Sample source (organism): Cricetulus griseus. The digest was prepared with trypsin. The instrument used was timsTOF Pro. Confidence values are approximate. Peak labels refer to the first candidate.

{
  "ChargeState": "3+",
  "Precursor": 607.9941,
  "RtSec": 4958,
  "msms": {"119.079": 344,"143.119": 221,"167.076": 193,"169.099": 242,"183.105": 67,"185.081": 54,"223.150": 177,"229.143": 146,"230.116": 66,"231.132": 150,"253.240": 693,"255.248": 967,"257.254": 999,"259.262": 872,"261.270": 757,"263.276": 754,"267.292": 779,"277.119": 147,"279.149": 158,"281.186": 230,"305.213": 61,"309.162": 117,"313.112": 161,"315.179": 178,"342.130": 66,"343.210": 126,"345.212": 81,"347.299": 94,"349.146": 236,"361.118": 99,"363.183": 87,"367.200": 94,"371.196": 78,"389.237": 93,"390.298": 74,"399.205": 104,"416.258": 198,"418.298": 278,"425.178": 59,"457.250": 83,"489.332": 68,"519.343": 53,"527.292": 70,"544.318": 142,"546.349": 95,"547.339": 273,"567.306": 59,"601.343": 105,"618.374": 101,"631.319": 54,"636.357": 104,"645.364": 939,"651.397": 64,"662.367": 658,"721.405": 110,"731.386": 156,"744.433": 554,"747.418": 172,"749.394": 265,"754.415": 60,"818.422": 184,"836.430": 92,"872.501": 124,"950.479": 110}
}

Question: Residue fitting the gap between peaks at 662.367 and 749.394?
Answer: The observed gap, 87.027, agrees with the residue mass of serine (S), 87.032.

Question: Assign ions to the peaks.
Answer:
y4	416.258
y5 +Q	544.318
y6 +T	645.364
y7 +V	744.433
y8 +Q	872.501
b1 +(tmtpro)-L	418.298
b2 +E	547.339
b3 +D	662.367
b4 +S	749.394
b5 +S	836.430
b6 +N	950.479
y5-NH3	527.292
b4-H2O	731.386
b5-H2O	818.422
a1	390.298
a2	519.343
a4	721.405
cleaved tag	305.213

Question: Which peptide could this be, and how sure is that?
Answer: (tmtpro)-LEDSSNQVTQAVAR (almost certain, 99%)

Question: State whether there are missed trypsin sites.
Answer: Missed sites: 0.